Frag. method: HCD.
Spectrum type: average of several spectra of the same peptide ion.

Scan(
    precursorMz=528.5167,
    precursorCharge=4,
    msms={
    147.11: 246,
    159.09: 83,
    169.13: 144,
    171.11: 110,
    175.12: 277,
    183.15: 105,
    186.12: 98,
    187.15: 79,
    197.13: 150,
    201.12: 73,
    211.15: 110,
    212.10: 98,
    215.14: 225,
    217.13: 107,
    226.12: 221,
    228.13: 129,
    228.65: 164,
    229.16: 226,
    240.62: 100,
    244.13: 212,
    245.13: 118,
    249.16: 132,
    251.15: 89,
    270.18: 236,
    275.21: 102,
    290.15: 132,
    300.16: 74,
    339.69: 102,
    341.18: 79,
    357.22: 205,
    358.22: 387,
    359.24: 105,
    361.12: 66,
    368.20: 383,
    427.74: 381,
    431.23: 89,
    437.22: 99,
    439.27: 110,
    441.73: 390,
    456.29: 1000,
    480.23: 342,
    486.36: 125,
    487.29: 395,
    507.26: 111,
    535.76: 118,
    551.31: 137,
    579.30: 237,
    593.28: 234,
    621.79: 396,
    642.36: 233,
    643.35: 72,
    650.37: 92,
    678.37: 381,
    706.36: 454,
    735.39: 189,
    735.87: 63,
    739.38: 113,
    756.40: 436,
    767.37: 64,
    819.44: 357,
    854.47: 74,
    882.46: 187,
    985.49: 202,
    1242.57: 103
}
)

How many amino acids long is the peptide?
It has 20 residues.

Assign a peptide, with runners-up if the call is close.
REGHVVGFMGDGINDAPALR - confident, 99%

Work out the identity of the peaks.
171.11: int GI
175.12: y1
228.13: int IN
228.65: y4^2+
240.62: b4^2+
290.15: b5^2+
339.69: b6^2+
359.24: y3
361.12: int MGDG
368.20: b7^2+
439.27: y4-NH3
441.73: b8^2+
456.29: y4
480.23: b4
507.26: b9^2+
535.76: b10^2+
551.31: a5
579.30: b5
593.28: b11^2+
621.79: b12^2+
642.36: y6
643.35: y6 isotope
650.37: a6
678.37: b6
735.39: b7
739.38: y7-NH3
756.40: y7
854.47: a8
882.46: b8
1242.57: b12

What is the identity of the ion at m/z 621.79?
m/z 621.79 corresponds to b12^2+, i.e. the first 12 residues (REGHVVGFMGDG), charge 2+.

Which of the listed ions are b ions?
b4, b5, b6, b7, b8, b9, b10, b11 and b12.